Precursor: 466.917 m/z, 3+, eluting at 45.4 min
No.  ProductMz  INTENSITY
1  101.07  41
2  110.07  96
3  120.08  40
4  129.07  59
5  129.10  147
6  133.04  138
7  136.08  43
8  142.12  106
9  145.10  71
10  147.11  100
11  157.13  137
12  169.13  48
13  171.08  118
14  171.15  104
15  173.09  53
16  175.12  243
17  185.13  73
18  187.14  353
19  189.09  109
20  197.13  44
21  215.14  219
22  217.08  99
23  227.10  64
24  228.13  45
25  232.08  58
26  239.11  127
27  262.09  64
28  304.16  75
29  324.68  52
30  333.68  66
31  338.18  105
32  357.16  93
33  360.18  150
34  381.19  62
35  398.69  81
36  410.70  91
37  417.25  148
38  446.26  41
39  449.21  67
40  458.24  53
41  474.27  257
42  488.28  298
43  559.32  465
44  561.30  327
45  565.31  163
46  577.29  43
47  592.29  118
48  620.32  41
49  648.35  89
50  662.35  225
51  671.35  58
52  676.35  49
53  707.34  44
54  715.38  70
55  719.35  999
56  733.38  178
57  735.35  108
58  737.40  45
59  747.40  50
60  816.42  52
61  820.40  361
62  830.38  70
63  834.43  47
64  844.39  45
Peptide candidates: {"THVQVTATSGLER": 0.99}
Mods: none; Molecular formula: C58H99N19O21; Monoisotopic mass: 1397.7263 Da; Share of listed intensity explained: 31%; Bonds covered: 10 of 12; Precursor neutral mass: 1397.729 Da; Order taken from the database: T1-H2, Q4-V5
Fragment annotation:
561.30	y5
474.27	y4
175.12	y1
662.35	y6
733.38	y7
565.31	b5
417.25	y3
239.11	b2
338.18	b3
110.07	immonium H
648.35	b6-H2O
304.16	y2
715.38	y7-H2O
449.21	b4-NH3
333.68	b6++
324.68	b6-H2O++
816.42	y8-H2O
834.43	y8
737.40	b7
101.07	immonium Q
Probably mixed in: LTC(cam)AAIER (2+), giving b2 215.14, y4 488.28, y5 559.32, y6 719.35, y7 820.40

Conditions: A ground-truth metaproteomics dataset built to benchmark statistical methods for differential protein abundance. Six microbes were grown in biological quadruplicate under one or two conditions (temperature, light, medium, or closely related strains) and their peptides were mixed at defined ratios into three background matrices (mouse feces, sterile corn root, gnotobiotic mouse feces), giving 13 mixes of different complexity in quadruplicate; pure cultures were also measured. Digest: trypsin. Precursors were fragmented using HCD; instrument: Orbitrap Exploris 480.